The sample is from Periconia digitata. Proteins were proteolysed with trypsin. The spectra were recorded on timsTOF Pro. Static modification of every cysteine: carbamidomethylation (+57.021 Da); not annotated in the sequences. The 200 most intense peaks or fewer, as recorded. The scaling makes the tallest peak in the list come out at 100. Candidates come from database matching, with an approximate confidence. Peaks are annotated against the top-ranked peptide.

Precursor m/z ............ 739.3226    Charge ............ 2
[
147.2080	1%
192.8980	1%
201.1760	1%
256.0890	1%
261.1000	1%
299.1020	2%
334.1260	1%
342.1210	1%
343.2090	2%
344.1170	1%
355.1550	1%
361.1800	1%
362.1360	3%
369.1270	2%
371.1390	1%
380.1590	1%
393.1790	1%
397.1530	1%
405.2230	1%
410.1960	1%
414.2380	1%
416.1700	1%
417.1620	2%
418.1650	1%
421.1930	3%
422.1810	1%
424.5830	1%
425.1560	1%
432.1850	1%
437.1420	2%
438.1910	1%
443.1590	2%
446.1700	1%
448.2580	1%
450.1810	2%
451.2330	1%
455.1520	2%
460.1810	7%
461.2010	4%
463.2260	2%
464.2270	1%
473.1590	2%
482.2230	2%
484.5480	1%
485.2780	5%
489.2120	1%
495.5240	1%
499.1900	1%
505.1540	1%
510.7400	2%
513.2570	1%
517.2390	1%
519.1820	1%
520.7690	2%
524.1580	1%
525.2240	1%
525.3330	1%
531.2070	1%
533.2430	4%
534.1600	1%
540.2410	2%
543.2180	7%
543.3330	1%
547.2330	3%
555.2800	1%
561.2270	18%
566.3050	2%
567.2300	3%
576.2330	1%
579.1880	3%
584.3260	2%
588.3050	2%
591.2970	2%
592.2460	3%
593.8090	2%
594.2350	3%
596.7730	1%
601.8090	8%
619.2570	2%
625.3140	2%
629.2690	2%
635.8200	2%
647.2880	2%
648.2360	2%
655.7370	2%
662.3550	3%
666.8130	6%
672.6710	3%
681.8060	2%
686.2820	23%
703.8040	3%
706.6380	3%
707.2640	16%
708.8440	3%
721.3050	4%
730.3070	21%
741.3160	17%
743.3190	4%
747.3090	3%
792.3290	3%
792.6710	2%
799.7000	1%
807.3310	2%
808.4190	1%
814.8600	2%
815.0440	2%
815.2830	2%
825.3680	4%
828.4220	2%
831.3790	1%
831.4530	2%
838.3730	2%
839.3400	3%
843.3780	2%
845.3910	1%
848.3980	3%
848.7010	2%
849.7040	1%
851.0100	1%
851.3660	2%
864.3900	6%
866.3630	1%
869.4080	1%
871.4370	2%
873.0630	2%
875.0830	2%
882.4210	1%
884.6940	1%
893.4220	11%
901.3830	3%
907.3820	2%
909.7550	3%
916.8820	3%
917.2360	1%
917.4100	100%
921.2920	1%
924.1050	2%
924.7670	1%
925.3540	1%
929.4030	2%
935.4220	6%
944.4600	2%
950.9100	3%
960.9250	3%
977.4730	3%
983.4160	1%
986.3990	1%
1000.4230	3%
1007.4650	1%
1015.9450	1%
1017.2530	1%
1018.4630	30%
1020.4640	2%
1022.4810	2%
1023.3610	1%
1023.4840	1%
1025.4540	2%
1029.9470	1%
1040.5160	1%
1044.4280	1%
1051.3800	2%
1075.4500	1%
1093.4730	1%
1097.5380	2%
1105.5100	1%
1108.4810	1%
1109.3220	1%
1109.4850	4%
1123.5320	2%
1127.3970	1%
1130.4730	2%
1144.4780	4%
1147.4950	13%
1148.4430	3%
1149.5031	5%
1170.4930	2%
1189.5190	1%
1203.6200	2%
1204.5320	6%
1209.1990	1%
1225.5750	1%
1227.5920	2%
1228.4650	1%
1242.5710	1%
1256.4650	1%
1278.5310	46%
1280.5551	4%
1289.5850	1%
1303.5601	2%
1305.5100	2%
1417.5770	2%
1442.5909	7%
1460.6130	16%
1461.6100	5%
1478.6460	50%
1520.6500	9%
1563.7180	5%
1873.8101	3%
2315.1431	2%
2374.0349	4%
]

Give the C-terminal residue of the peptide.
R (arginine).

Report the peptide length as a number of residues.
Its length is 13 residues.

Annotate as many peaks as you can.
461.2010 (y4), 592.2460 (y5 +M), 707.2640 (y6 +D), 917.4100 (y8 +PI), 1018.4630 (y9 +T), 1147.4950 (y10 +E), 1278.5310 (y11 +M), 703.8040 (y12^2 +Q), 460.1810 (b4), 561.2270 (b5 +T), 1130.4730 (y10-NH3), 443.1590 (b4-NH3), 543.2180 (b5-H2O), 1000.4230 (b9-NH3), 1228.4650 (b11-H2O), 432.1850 (a4), 730.3070 (p-H2O^2), 362.1360 (MET internal)

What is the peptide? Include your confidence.
- AQMETPIDMNDGR	99%

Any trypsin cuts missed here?
Zero missed sites.